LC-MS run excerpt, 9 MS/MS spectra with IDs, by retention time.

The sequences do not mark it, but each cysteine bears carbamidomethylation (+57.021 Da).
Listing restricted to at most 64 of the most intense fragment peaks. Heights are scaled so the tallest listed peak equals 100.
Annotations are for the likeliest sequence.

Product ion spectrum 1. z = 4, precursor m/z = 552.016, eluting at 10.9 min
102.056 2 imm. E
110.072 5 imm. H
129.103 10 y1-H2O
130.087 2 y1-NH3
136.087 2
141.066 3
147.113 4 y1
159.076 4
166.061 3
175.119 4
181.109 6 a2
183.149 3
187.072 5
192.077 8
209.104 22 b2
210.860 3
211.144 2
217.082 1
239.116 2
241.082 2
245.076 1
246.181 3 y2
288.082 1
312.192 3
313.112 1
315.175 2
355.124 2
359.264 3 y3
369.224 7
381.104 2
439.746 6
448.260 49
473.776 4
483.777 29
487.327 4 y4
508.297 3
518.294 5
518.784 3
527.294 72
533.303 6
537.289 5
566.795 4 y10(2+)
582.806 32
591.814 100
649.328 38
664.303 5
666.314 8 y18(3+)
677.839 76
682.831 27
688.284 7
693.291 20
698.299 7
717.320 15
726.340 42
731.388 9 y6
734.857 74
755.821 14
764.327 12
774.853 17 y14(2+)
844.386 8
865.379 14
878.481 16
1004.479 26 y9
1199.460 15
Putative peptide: AHPLTHGDEDKGDTEDQLVK 90%
Chemical formula: C92H145N27O36
Calculated monoisotopic mass: 2204.0346 Da
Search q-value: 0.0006

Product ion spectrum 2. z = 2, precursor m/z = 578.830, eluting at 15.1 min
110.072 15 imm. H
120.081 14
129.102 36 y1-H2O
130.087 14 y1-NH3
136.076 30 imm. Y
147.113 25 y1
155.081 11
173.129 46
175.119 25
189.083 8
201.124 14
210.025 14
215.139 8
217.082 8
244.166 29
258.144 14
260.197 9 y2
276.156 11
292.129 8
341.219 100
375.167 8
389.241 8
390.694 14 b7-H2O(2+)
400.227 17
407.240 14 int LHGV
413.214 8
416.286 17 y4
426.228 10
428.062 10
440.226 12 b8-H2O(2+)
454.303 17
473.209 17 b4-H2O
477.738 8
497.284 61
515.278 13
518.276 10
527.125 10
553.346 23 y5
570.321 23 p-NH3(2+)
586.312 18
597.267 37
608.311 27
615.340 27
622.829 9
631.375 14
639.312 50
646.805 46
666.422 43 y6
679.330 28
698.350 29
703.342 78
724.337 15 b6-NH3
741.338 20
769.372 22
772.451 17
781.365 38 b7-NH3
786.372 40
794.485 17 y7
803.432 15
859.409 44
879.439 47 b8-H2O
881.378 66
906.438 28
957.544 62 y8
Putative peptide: QAYQLHGVLK 99%
Chemical formula: C53H85N15O14
Calculated monoisotopic mass: 1155.6400 Da
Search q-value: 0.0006

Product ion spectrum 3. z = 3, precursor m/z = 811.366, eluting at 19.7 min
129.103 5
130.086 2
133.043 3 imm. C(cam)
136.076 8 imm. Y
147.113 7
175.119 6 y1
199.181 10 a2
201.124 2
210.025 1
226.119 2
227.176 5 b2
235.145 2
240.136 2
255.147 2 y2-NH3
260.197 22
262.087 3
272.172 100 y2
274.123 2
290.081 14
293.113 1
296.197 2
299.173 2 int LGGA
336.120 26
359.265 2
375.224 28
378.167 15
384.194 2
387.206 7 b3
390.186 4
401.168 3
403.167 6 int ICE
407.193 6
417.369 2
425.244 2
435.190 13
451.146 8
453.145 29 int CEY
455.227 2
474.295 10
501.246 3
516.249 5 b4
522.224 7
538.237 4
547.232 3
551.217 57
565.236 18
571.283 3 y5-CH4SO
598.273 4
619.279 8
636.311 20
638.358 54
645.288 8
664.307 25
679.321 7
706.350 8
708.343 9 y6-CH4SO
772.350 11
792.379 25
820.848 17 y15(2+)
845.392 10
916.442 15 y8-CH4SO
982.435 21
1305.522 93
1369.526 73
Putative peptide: IICEYLGGAVTCDAHHM[Oxidation]TDPR 90%
Chemical formula: C101H158N30O34S3
Calculated monoisotopic mass: 2431.0719 Da
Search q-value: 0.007

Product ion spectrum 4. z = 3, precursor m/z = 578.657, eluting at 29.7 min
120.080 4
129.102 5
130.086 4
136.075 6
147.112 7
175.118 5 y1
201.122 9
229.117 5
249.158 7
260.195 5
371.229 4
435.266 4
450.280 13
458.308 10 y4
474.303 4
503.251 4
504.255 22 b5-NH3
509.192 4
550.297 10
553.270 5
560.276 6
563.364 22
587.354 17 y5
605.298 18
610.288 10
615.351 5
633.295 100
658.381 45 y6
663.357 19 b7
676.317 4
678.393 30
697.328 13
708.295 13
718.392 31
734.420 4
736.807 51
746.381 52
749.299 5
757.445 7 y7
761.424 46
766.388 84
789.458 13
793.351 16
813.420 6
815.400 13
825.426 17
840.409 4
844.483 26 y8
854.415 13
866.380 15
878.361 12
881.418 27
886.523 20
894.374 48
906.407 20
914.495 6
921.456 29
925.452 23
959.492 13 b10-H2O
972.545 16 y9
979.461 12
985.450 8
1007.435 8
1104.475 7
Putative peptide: VVGQHAAVQSVAEAVLR 99%
Chemical formula: C75H128N24O23
Calculated monoisotopic mass: 1732.9584 Da
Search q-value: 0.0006

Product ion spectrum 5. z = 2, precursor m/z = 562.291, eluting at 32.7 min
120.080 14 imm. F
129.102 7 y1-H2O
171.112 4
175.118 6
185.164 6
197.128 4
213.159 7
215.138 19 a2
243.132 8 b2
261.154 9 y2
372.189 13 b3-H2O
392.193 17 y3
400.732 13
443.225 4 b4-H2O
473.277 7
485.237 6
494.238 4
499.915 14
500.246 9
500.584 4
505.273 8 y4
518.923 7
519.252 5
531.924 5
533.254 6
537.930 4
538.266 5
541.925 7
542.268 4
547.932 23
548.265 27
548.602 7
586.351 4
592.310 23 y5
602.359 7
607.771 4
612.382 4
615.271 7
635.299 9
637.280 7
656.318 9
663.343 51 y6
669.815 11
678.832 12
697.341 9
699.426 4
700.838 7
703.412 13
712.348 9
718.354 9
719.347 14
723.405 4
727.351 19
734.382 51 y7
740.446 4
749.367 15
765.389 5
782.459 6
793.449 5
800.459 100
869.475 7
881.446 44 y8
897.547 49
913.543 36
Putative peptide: ELFAASIMNK 99%
Chemical formula: C50H82N12O15S
Calculated monoisotopic mass: 1122.5743 Da
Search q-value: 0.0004

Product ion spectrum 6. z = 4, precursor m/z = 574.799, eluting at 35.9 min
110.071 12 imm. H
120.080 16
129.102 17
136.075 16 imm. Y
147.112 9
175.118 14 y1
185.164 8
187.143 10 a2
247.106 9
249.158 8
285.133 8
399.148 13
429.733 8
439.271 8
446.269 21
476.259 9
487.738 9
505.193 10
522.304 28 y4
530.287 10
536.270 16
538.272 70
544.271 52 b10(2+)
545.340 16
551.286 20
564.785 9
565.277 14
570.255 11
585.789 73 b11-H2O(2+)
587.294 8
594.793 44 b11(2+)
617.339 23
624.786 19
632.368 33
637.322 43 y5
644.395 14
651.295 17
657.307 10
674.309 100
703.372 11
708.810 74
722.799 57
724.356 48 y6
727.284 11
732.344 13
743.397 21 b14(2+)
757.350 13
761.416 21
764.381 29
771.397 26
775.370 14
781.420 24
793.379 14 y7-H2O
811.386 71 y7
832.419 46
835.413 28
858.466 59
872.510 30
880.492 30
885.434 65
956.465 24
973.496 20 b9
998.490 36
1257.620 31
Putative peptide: TLAGHGHWINTLALSSDYALR 90%
Chemical formula: C103H158N30O30
Calculated monoisotopic mass: 2295.1760 Da
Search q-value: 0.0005

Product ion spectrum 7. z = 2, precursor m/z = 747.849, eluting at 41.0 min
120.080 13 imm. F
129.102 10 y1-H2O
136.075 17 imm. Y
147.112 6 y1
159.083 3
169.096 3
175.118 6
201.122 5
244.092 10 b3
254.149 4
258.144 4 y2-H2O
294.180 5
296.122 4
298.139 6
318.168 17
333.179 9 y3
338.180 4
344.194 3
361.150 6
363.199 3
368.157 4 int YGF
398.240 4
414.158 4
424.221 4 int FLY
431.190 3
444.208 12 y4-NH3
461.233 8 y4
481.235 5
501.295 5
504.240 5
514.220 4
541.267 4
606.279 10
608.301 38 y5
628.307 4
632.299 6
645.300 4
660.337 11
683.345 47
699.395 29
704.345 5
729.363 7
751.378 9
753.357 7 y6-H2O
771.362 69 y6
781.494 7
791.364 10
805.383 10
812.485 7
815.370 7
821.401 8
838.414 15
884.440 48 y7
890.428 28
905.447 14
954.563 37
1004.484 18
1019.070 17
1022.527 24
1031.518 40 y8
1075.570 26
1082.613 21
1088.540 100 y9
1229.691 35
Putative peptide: GDAYGFLYFQGEK 99%
Chemical formula: C71H95N15O21
Calculated monoisotopic mass: 1493.6827 Da
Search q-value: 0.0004

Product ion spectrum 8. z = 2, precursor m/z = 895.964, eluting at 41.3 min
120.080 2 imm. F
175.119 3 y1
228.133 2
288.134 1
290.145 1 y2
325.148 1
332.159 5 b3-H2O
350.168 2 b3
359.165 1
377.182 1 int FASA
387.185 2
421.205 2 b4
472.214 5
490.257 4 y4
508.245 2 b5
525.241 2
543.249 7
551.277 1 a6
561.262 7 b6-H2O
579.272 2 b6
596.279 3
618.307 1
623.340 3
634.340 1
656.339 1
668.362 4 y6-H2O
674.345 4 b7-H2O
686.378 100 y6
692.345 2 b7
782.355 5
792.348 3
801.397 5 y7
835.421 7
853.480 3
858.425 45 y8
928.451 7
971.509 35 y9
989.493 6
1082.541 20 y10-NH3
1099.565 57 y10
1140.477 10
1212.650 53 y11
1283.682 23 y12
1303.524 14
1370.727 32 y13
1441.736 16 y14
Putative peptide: TTFASAIQIGDPVSIDR 99%
Chemical formula: C78H127N21O27
Calculated monoisotopic mass: 1789.9210 Da
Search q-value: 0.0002

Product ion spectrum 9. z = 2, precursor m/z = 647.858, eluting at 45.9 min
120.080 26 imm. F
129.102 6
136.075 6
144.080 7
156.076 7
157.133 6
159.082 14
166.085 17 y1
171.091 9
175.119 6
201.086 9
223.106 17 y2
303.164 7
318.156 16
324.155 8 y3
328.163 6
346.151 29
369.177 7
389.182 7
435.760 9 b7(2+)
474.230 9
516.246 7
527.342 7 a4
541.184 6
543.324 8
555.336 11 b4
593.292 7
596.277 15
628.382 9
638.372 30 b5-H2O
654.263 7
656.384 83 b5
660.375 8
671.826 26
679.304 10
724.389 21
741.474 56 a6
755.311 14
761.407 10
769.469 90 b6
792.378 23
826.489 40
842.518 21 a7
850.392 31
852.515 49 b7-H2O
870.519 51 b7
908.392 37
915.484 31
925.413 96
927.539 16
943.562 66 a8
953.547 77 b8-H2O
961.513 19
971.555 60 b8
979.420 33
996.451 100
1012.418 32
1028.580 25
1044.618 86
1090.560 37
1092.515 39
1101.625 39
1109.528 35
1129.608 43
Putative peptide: IRVWTITTTGF 99%
Chemical formula: C61H95N15O16
Calculated monoisotopic mass: 1293.7081 Da
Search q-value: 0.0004

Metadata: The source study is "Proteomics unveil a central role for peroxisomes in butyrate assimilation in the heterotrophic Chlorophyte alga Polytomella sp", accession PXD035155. Taxon: Polytomella sp. SAG 198.80. Recorded for this sample: strain: SAG 198.80; material: cells; medium: HAP medium with acetate (1 gC/L); time: exponential growth phase. The enzyme used for digestion was trypsin. The instrument in this experiment was Q Exactive HF.